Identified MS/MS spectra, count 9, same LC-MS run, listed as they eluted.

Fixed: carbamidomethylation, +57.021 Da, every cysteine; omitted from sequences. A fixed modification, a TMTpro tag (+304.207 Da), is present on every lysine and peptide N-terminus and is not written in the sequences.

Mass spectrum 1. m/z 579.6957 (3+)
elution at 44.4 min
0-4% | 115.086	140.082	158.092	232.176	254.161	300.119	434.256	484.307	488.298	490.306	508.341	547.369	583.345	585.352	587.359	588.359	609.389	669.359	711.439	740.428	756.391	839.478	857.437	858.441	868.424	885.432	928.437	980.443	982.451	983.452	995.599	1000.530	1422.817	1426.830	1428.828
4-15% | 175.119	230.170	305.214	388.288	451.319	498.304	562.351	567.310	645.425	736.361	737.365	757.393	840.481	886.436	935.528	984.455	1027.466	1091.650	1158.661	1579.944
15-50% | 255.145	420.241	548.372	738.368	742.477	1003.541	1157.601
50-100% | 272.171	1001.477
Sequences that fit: {"EKEPPPK": 0.90}
Fragment ions: tag ion = 305.214, b1 = 434.256, y1 = 451.319, b3^2 = 498.304, y2 = 548.372, y3 = 645.425, y4 = 742.477, b3 = 995.599

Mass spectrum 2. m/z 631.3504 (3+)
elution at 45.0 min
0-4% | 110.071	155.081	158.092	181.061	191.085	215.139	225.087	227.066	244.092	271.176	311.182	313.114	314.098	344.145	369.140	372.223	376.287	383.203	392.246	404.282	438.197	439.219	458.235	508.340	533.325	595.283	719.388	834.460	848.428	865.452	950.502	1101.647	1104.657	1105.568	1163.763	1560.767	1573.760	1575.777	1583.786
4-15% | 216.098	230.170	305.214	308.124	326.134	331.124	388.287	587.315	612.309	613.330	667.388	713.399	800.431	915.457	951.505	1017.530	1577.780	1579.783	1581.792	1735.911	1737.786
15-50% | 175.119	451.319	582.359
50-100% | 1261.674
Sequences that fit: {"VEADEKPGPADR": 0.90}
Fragment ions: y1-NH3 = 158.092, y1 = 175.119, tag ion = 305.214, a1 = 376.287, b1 = 404.282, y4 = 458.235, b2 = 533.325, y6-NH3 = 595.283, y6 = 612.309, b4 = 719.388, b5 = 848.428

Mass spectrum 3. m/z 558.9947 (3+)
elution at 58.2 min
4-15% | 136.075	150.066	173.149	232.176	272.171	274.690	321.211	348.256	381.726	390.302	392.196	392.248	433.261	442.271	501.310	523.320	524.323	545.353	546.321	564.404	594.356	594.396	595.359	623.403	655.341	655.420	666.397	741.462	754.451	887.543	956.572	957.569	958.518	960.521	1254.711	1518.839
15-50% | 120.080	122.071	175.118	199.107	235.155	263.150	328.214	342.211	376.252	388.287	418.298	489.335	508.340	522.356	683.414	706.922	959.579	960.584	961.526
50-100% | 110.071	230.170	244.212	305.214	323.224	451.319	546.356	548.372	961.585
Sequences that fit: {"LAGHLSEDPK": 0.99}
Fragment ions: immonium H = 110.071, y2^2 = 274.690, tag ion = 305.214, b4^2 = 342.211, a1 = 390.302, b1 = 418.298, b6-H2O^2 = 433.261, b6^2 = 442.271, y1 = 451.319, b2 = 489.335, b3 = 546.356, y2 = 548.372, a4 = 655.420, b4 = 683.414

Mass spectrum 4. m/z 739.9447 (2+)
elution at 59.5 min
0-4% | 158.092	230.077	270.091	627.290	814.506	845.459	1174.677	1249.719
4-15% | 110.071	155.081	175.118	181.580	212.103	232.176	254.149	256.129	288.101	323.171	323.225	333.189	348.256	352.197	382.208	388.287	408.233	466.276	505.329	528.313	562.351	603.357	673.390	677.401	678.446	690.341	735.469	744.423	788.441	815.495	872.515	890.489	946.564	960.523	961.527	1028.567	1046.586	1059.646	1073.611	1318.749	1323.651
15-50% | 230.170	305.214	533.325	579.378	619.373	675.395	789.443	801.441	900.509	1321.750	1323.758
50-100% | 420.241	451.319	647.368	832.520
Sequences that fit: {"DLNPGVQK": 0.99}
Fragment ions: int PG = 155.081, int NP = 212.103, int PGV = 254.149, tag ion = 305.214, int LNPG = 382.208, b1 = 420.241, y1 = 451.319, a2 = 505.329, b2 = 533.325, y2-NH3 = 562.351, y2 = 579.378, a3 = 619.373, b3 = 647.368, y3 = 678.446, y4 = 735.469, b4 = 744.423, b5 = 801.441, y5-NH3 = 815.495, y5 = 832.520, a6 = 872.515, b6 = 900.509, y6 = 946.564, b7 = 1028.567, y7 = 1059.646

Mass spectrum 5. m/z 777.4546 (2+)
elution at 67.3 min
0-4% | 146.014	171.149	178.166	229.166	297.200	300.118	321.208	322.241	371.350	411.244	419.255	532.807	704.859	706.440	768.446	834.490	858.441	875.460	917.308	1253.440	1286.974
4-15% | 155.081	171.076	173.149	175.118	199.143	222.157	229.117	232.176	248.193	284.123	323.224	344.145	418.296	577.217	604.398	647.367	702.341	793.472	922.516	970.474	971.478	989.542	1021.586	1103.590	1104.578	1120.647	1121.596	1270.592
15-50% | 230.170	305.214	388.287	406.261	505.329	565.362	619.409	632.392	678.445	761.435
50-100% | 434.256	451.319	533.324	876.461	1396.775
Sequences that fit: {"EVVEDINK": 0.99}
Fragment ions: int VV-CO = 171.149, int VV = 199.143, int VE = 229.117, tag ion = 305.214, int VED = 344.145, a1 = 406.261, b1 = 434.256, y1 = 451.319, a2 = 505.329, b2 = 533.324, y2 = 565.362, a3 = 604.398, b3 = 632.392, y3 = 678.445, b4 = 761.435, p-H2O^2 = 768.446, y4 = 793.472, b5 = 876.461, y5 = 922.516, b6 = 989.542, y6 = 1021.586, b7 = 1103.590, y7 = 1120.647

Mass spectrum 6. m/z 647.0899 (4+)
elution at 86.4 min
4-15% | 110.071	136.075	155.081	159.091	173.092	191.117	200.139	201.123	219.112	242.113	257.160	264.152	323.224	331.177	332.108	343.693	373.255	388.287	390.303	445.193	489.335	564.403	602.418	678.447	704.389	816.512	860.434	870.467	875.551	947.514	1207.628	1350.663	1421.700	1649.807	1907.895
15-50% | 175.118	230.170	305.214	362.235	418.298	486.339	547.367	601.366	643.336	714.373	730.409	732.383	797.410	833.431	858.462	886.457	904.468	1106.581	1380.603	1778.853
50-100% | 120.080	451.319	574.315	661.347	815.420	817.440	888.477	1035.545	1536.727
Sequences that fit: {"LCMVRPCEADLEENIK": 0.99}
Fragment ions: tag ion = 305.214, a1 = 390.303, b1 = 418.298, y1 = 451.319, y2 = 564.403, y7-NH3^2 = 574.315, y3 = 678.447, b5-NH3 = 947.514, b8 = 1350.663, b9 = 1421.700, b10 = 1536.727, b11 = 1649.807, b12 = 1778.853, b13 = 1907.895

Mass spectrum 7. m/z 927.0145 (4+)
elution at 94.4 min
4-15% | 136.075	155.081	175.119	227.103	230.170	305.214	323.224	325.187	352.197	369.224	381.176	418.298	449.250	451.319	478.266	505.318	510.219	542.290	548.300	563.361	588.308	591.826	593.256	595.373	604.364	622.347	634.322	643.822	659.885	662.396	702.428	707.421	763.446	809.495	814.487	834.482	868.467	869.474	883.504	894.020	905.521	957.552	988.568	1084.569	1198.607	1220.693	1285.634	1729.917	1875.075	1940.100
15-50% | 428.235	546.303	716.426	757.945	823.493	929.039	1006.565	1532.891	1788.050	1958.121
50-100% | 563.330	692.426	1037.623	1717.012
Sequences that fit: {"GADGKPPSLTLAASTPGPEETLTAATVPPPPR": 0.99}
Fragment ions: int PG = 155.081, y1 = 175.119, int PE = 227.103, tag ion = 305.214, y3-NH3 = 352.197, y3 = 369.224, int PGPE = 381.176, y4-NH3 = 449.250, int PGPEE = 510.219, y5-NH3 = 546.303, b3 = 548.300, y5 = 563.330, b8^2 = 659.885, y6 = 662.396, b9-H2O^2 = 707.421, b9^2 = 716.426, b10-H2O^2 = 757.945, y7 = 763.446, b11-H2O^2 = 814.487, b11^2 = 823.493, y8 = 834.482, y9 = 905.521, b14-H2O^2 = 929.039, b15^2 = 988.568, y10 = 1006.565, b5 = 1037.623, y12 = 1220.693, b10 = 1532.891, b12 = 1717.012, y17 = 1729.917, b13 = 1788.050, b14 = 1875.075, b15-H2O = 1958.121

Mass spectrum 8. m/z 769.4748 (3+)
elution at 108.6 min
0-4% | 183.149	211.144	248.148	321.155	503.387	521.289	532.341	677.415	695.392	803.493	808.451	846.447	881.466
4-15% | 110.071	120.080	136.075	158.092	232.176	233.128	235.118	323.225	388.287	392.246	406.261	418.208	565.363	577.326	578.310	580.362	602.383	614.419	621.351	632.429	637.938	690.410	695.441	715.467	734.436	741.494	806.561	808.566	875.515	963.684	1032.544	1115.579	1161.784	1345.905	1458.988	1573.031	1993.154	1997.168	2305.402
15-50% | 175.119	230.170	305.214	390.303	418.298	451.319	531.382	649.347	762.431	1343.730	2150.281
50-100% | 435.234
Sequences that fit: {"LLKPTLALNLADPYR": 0.99}
Fragment ions: immonium Y = 136.075, y1-NH3 = 158.092, y1 = 175.119, tag ion = 305.214, y2-NH3 = 321.155, a1 = 390.303, y3-NH3 = 418.208, b1 = 418.298, y3 = 435.234, a2 = 503.387, b2 = 531.382, b6^2 = 637.938, b3 = 963.684, y9 = 1032.544, b5 = 1161.784, y12 = 1343.730, b7 = 1345.905, b8 = 1458.988, b9 = 1573.031

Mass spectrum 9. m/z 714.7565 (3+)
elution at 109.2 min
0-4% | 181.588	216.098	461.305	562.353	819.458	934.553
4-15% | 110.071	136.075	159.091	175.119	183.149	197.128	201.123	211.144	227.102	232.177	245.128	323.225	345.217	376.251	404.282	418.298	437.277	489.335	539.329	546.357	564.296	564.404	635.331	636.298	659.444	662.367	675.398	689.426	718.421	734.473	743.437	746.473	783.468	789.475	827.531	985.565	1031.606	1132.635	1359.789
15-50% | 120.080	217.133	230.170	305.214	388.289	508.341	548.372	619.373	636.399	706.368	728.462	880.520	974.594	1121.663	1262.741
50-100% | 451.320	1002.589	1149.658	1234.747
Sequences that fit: {"RIDALEFLPFQGK": 0.99}
Fragment ions: immonium F = 120.080, int LP-CO = 183.149, int LP = 211.144, int PF-CO = 217.133, int PF = 245.128, tag ion = 305.214, b3^2 = 345.217, b5^2 = 437.277, y1 = 451.320, y2 = 508.341, y3-NH3 = 619.373, y3 = 636.399, b3 = 689.426, y10-H2O^2 = 718.421, b4-NH3 = 743.437, y4 = 783.468, y5 = 880.520, a6 = 974.594, b6-NH3 = 985.565, b6 = 1002.589, a7 = 1121.663, b7-NH3 = 1132.635, b7 = 1149.658, a8 = 1234.747, b8 = 1262.741, b9 = 1359.789

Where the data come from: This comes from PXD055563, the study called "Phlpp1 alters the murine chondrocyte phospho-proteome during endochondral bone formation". Sample organism: Mus musculus. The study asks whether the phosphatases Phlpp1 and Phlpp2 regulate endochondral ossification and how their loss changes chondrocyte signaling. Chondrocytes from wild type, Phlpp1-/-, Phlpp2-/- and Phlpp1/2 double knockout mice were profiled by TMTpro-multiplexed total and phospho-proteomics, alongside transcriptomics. Conditions of this sample: material: chondrocytes; extract: total protein (unenriched); fraction: 05. The peptides result from digestion with trypsin. Data acquired on Orbitrap Fusion Lumos.